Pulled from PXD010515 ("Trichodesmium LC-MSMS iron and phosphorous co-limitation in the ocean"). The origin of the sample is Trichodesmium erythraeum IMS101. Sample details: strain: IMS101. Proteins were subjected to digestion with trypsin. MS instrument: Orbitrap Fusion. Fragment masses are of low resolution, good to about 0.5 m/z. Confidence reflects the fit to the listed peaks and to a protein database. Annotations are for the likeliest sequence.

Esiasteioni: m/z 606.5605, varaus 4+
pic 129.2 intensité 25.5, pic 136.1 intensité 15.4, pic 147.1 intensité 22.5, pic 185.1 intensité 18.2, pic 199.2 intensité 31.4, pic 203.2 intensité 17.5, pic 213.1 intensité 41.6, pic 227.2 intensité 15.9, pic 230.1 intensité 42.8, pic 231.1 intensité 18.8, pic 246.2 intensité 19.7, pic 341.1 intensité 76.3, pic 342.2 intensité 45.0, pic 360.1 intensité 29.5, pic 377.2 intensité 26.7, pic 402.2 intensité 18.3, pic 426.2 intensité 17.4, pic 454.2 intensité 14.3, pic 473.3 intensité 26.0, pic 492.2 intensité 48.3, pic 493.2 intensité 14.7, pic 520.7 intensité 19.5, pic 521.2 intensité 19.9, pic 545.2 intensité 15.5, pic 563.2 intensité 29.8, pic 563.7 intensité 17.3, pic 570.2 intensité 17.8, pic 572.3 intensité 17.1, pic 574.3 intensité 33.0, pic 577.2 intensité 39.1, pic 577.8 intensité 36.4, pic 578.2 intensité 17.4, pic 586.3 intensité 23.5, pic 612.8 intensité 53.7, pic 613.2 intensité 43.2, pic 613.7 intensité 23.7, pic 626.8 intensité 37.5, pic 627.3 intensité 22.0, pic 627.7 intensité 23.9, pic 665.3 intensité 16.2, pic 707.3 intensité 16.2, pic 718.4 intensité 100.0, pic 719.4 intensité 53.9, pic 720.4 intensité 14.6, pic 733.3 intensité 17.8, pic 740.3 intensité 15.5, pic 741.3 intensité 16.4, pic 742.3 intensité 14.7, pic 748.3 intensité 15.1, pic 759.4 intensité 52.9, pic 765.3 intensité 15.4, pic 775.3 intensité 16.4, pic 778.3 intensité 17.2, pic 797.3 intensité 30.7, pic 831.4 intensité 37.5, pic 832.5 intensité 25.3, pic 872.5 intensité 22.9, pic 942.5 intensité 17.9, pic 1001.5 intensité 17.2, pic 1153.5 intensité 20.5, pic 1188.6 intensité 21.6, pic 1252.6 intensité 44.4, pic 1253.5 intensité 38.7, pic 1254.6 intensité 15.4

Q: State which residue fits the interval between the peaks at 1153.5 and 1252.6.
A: Measured gap 99.1 versus residue mass 99.1: a match to valine (V).

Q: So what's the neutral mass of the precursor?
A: A neutral mass of 2422.213 Da follows from (m/z − 1.00728) × 4.

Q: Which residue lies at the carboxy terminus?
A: Residue: lysine (K).

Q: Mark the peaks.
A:
147.1 → y1 +K
246.2 → y2 +V
377.2 → y3 +M
492.2 → y4 +D
718.4 → y6 +IL
831.4 → y7 +L
586.3 → y10^2+ +PDQ
778.3 → y14^2+
740.3 → b6
520.7 → b9^2+ +KGD
1153.5 → b10 +L
577.2 → b10^2+
1252.6 → b11 +V
626.8 → b11^2+
797.3 → b14^2+ +PDQ
136.1 → imm. Y
493.2 → y4 M+1
719.4 → y6 M+1
832.5 → y7 M+1
1253.5 → b11 M+1

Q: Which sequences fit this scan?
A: AKDYM[Oxidation]DKGDLVPDQLILDMVK
Probability correct: 99%